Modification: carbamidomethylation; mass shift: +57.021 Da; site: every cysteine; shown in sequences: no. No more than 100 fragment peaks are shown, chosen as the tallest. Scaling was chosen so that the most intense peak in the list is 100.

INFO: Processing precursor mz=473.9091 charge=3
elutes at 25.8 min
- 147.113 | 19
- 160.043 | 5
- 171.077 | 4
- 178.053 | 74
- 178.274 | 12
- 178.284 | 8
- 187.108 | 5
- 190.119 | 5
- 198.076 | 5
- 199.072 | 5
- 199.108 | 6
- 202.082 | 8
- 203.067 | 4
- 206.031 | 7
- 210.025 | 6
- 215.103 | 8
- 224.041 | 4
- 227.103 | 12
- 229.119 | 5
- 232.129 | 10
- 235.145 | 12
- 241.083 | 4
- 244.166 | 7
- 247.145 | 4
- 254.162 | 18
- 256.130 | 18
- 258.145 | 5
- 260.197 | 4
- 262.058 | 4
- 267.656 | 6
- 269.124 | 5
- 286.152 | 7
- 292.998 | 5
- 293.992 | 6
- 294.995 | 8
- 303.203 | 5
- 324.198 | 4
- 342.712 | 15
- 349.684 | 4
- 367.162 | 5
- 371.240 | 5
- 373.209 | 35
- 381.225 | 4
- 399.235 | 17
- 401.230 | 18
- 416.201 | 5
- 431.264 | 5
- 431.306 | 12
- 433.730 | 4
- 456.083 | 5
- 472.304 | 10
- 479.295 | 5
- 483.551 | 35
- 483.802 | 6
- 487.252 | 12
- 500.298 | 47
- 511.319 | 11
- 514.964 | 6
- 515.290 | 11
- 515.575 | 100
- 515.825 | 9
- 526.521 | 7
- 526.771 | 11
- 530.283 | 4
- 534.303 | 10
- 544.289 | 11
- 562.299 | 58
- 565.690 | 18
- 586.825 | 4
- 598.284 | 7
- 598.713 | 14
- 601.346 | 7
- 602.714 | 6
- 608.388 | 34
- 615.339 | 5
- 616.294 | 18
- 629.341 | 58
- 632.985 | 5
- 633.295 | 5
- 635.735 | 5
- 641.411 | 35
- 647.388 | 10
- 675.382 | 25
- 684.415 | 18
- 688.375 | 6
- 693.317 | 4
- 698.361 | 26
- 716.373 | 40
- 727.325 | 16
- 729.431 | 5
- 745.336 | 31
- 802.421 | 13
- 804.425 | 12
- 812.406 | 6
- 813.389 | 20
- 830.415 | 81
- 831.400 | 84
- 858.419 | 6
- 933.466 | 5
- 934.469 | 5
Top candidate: ERIYLEENPEK
Confidence: 0.99
Precursor mass error: +0.9 ppm
Intensity explained: 23%
Bonds covered: 8 of 10
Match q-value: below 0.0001
Protein match: Rho guanine nucleotide exchange factor 12 (ARHGEF12, Q9NZN5)
Protein's organism: Homo sapiens
Measured neutral mass: 1418.705 Da
Stretches of unproven order: E1-R2, P9-E10
Assignments: 562.299 [b4] | 373.209 [y3] | 745.336 [y6] | 675.382 [b5] | 147.113 [y1] | 616.294 [y5] | 399.235 [b3] | 727.325 [y6-18] | 804.425 [b6] | 487.252 [y4] | 544.289 [b4-18] | 647.388 [a5] | 534.303 [a4] | 286.152 [b2] | 598.284 [y5-18] | 858.419 [y7] | 187.108 [y3(2+)] | 934.469 [b7 M+1] | 933.466 [b7] | 371.240 [a3] | 258.145 [y2-18] | 269.124 [b2-17] | 381.225 [b3-18]

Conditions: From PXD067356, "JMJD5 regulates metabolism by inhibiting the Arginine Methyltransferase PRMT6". Organisms in this study: Homo sapiens and Mus musculus. Sample details: genotype: JMJD5 wild type. The protease here was trypsin. Spectra were acquired by HCD fragmentation; the instrument was Orbitrap Fusion Lumos.